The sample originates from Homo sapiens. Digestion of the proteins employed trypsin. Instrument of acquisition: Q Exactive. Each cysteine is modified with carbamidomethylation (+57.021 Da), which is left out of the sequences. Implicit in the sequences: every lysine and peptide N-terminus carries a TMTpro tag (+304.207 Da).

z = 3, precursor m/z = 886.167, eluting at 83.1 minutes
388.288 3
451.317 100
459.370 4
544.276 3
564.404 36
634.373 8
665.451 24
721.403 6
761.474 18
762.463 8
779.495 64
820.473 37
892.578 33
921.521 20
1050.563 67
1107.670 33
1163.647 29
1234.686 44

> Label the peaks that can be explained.
451.317 [y1], 564.404 [y2], 665.451 [y3], 779.495 [y4], 892.578 [y5], 1107.670 [y7], 634.373 [b3], 721.403 [b4], 820.473 [b5], 921.521 [b6], 1050.563 [b7], 1163.647 [b8], 1234.686 [b9], 762.463 [y4-NH3]

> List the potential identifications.
* TLDSVTELASEVSQLNTIK, almost certain

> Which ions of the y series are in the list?
y1, y2, y3, y4, y5 and y7.

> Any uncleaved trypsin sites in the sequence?
No missed sites.